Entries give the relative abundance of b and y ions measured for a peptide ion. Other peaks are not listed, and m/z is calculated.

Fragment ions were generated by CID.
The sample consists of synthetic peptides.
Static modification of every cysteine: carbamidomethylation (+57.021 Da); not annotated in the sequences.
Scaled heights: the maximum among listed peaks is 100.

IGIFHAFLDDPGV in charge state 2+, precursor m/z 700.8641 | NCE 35
272.16   41 "y3", 387.19   15 "y4", 502.21   4 "y5"
559.27   1 "y10^2", 565.29   10 "b10^2", 568.32   4 "b5"
613.81   10 "b11^2", 615.30   17 "y6", 615.81   6 "y11^2"
639.36   7 "b6", 642.32   49 "b12^2", 644.32   3 "y12^2"
762.37   5 "y7", 786.43   20 "b7", 833.40   3 "y8"
899.51   22 "b8", 970.46   3 "y9", 1014.54   33 "b9"
1117.53   2 "y10", 1129.57   100 "b10", 1283.64   1 "b12"

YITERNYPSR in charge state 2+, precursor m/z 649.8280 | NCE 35
262.15   3 "y2", 277.15   11 "b2", 359.20   35 "y3"
378.20   5 "b3", 389.20   2 "b6^2", 396.71   100 "y6^2"
461.23   8 "y7^2", 470.73   1 "b7^2", 507.24   2 "b4"
511.75   14 "y8^2", 519.26   2 "b8^2", 522.27   35 "y4"
562.77   1 "b9^2", 568.30   7 "y9^2", 636.31   49 "y5"
663.35   15 "b5", 777.39   25 "b6", 792.41   3 "y6"
921.45   2 "y7", 940.45   59 "b7", 1022.50   6 "y8"
1037.51   2 "b8", 1124.54   39 "b9"

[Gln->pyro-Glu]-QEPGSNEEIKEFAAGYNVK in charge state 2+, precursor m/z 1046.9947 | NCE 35
338.13   2 "b3", 360.22   4 "y3", 482.19   1 "b5"
523.29   3 "y4", 548.25   1 "b10^2", 563.80   1 "y10^2"
580.31   13 "y5", 596.23   5 "b6", 651.35   14 "y6"
722.38   15 "y7", 725.27   8 "b7", 749.38   2 "y13^2"
806.40   4 "y14^2", 849.92   4 "y15^2", 854.32   8 "b8"
869.45   21 "y8", 878.43   2 "y16^2", 926.96   100 "y17^2"
967.40   6 "b9", 973.94   7 "b18^2", 998.49   26 "y9"
1126.59   33 "y10", 1224.54   9 "b11", 1239.67   17 "y11"
1368.72   10 "y12", 1371.61   5 "b12", 1442.64   1 "b13"
1497.76   5 "y13", 1513.68   1 "b14", 1611.80   2 "y14"
1847.81   2 "b17", 1946.88   1 "b18"

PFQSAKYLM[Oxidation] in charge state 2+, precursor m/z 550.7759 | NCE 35
166.05   35 "y1", 245.13   58 "b2", 279.14   25 "y2"
285.65   5 "y4^2", 373.19   60 "b3", 411.71   10 "b7^2"
428.72   8 "y7^2", 442.20   20 "y3", 460.22   38 "b4"
468.25   38 "b8^2", 502.25   22 "y8^2", 531.26   25 "b5"
570.30   22 "y4", 641.33   27 "y5", 659.35   12 "b6"
728.36   100 "y6", 822.41   27 "b7", 856.42   80 "y7"
935.50   77 "b8", 1003.49   18 "y8"

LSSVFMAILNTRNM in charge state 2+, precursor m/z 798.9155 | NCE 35
264.10   14 "y2", 387.22   5 "b4", 420.20   18 "y3"
466.75   3 "y8^2", 521.25   30 "y4", 534.29   11 "b5"
635.29   100 "y5", 655.34   8 "y11^2", 665.33   42 "b6"
667.37   36 "b12^2", 698.86   23 "y12^2", 724.39   88 "b13^2"
736.37   26 "b7", 742.37   30 "y13^2", 748.38   79 "y6"
849.45   27 "b8", 861.46   32 "y7", 932.50   27 "y8"
962.54   30 "b9", 1063.54   18 "y9", 1076.58   20 "b10"
1177.63   11 "b11", 1210.61   17 "y10", 1333.73   67 "b12"

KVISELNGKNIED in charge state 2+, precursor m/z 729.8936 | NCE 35
228.17   4 "b2", 263.09   3 "y2", 335.71   3 "b6^2"
338.17   2 "y6^2", 341.25   13 "b3", 376.17   4 "y3"
392.73   2 "b7^2", 395.19   2 "y7^2", 421.24   2 "b8^2"
428.29   6 "b4", 451.73   3 "y8^2", 485.29   11 "b9^2"
490.21   7 "y4", 516.25   9 "y9^2", 542.31   28 "b10^2"
557.33   18 "b5", 559.77   27 "y10^2", 598.85   47 "b11^2"
616.31   11 "y11^2", 618.31   12 "y5", 663.37   100 "b12^2"
665.85   21 "y12^2", 670.41   35 "b6", 675.33   27 "y6"
784.46   18 "b7", 789.37   26 "y7", 841.48   14 "b8"
902.46   23 "y8", 969.57   44 "b9", 1031.50   11 "y9"
1083.62   11 "b10", 1118.53   26 "y10", 1196.70   22 "b11"
1231.62   26 "y11", 1330.68   8 "y12"

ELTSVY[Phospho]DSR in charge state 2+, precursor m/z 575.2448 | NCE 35
243.13   4 "b2", 262.15   12 "y2", 344.18   4 "b3"
377.18   11 "y3", 403.66   15 "y6^2", 431.21   1 "b4"
454.18   39 "y7^2", 510.72   1 "y8^2", 530.28   6 "b5"
620.21   100 "y4", 719.28   21 "y5", 806.31   39 "y6"
888.34   6 "b7", 907.36   19 "y7"

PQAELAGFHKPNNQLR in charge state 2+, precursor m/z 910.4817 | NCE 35
288.20   1 "y2", 297.16   3 "b3", 416.26   1 "y3"
426.20   5 "b4", 530.30   3 "y4", 539.28   4 "b5"
540.29   1 "b10^2", 588.81   3 "b11^2", 610.32   5 "b6"
641.34   2 "y11^2", 644.35   2 "y5", 667.34   3 "b7"
697.89   5 "y12^2", 741.40   100 "y6", 762.41   4 "y13^2"
797.93   13 "y14^2", 814.41   8 "b8", 823.43   2 "b15^2"
861.96   3 "y15^2", 869.50   32 "y7", 951.47   27 "b9"
1006.55   35 "y8", 1079.56   57 "b10", 1153.62   8 "y9"
1176.62   1 "b11", 1210.64   29 "y10", 1281.68   18 "y11"
1290.66   2 "b12", 1394.77   8 "y12", 1404.70   2 "b13"
1523.81   1 "y13", 1594.84   3 "y14", 1645.84   5 "b15"

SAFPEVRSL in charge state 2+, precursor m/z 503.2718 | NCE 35
159.08   2 "b2", 219.13   5 "y2", 306.14   35 "b3"
350.70   48 "y6^2", 375.24   5 "y3", 394.21   8 "b7^2"
403.20   3 "b4", 424.24   81 "y7^2", 437.72   41 "b8^2"
459.76   15 "y8^2", 474.30   9 "y4", 532.24   1 "b5"
603.35   2 "y5", 631.31   2 "b6", 700.40   100 "y6"
787.41   8 "b7", 847.47   6 "y7", 874.44   6 "b8"

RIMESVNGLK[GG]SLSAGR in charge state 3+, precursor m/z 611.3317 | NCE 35
175.12   1 "y1", 201.12   3 "b3^2", 232.14   5 "y2"
252.15   1 "y5^2", 270.19   3 "b2", 303.18   8 "y3"
309.16   1 "b5^2", 390.21   37 "y4", 401.23   8 "b3"
415.71   3 "b7^2", 416.74   25 "y7^2", 444.22   17 "b8^2"
473.28   10 "y8^2", 500.77   5 "b9^2", 501.79   10 "y9^2"
503.29   28 "y5", 530.28   19 "b4", 558.81   14 "y10^2"
590.33   100 "y6", 617.31   7 "b5", 621.83   5 "b10^2"
651.86   4 "y12^2", 665.35   8 "b11^2", 716.38   45 "b6"
721.89   10 "b12^2", 765.41   3 "b13^2", 781.90   3 "y14^2"
800.93   13 "b14^2", 829.44   2 "b15^2", 830.42   38 "b7"
832.46   39 "y7", 838.44   4 "y15^2", 887.44   21 "b8"
945.55   2 "y8", 1000.52   34 "b9", 1002.57   6 "y9"
1116.61   3 "y10"

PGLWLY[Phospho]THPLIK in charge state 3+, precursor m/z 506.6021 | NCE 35
147.11   3 "y1", 155.08   15 "b2", 187.14   2 "y3^2"
235.67   3 "y4^2", 260.20   7 "y2", 268.17   25 "b3"
304.20   5 "y5^2", 354.72   4 "y6^2", 373.28   2 "y3"
454.24   17 "b4", 470.33   78 "y4", 476.24   16 "y7^2"
524.74   22 "b8^2", 532.78   32 "y8^2", 567.33   26 "b5"
573.26   3 "b9^2", 607.39   11 "y5", 625.82   71 "y9^2"
629.80   74 "b10^2", 682.36   46 "y10^2", 686.35   100 "b11^2"
708.44   17 "y6", 710.87   47 "y11^2", 810.36   8 "b6"
911.41   7 "b7", 951.47   23 "y7", 1048.47   7 "b8"
1064.55   14 "y8"